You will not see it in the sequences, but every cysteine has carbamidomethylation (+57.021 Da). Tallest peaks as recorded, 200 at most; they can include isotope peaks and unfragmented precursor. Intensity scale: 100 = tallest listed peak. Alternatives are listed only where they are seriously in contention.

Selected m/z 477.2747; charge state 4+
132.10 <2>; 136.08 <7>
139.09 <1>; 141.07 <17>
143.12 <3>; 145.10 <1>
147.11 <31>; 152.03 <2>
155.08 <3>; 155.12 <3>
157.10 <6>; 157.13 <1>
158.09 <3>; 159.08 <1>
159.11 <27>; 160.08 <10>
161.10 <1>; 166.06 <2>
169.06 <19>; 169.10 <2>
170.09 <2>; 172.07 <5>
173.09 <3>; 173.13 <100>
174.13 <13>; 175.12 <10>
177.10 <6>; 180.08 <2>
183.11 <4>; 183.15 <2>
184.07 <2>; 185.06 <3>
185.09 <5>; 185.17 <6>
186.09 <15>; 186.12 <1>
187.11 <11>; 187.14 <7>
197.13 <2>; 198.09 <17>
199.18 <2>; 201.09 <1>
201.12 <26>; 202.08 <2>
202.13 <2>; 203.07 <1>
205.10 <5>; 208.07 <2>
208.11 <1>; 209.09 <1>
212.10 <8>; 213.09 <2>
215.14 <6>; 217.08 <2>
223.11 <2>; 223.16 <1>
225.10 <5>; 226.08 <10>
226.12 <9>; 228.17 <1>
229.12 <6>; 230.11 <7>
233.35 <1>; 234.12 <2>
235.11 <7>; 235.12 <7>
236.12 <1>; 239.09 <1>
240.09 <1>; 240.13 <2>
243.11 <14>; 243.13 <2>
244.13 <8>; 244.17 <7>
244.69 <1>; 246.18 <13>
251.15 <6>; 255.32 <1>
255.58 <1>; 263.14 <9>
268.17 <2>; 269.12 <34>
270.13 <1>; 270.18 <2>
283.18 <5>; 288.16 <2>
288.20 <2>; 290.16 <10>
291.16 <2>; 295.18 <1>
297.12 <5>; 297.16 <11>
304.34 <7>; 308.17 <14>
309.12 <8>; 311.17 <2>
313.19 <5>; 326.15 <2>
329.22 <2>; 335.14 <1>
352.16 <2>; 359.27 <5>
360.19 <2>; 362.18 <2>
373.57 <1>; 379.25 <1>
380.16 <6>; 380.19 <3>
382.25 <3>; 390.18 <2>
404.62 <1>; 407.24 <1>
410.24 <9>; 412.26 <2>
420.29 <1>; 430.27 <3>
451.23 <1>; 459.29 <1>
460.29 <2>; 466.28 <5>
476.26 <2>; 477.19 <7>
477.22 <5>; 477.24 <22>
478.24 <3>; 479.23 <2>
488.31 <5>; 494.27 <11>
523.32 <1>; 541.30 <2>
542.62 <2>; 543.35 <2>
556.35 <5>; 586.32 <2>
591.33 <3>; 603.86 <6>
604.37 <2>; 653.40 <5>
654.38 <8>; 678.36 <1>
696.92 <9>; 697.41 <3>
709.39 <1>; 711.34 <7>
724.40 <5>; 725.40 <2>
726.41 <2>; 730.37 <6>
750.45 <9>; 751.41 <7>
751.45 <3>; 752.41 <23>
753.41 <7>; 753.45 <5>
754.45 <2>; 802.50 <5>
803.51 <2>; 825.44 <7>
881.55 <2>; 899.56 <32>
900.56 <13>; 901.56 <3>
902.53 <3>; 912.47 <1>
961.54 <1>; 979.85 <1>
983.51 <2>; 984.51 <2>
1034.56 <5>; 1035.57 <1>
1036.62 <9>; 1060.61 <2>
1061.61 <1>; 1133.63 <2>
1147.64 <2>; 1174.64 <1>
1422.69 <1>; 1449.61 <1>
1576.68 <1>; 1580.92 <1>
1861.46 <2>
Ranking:
#1 ANGATVSVGIHPSKVEIVK	0.99
Modifications: none
Formula: C84H144N24O26
Error: +0.7 ppm
Backbone bonds with an ion: 12 of 18
Residues whose order the peaks leave open: A1-N2, A4-V6, G9-I10, S13-V15
Fragment ions:
y1 147.11
a2 158.09
b2-NH3 169.06
b2 186.09
int(GAT-H2O) 212.10
b3-H2O 225.10
b3-NH3 226.08
int(SVG-H2O) 226.12
y2-H2O 228.17
int(GAT) 230.11
b3 243.11
int(SVG) 244.13
y2 246.18
int(VGI) 270.18
int(TVS) 288.16
int(PSK-H2O) 295.18
b4-NH3 297.12
int(GIH) 308.17
int(PSK) 313.19
y3 359.27
int(VGIH) 407.24
int(PSKV) 412.26
y4 488.31
int(PSKVE) 541.30
y11++ 603.86
y11++ 13C 604.37
y12++ 653.40
int(PSKVEI) 654.38
y13++ 696.92
y13++ 13C 697.41
y7 802.50
y7 13C 803.51
y8-H2O 881.55
y8 899.56
y8 13C 900.56
y8 13C2 901.56
y9 1036.62

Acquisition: Digested with trypsin. Mass spectrometer used: Q Exactive.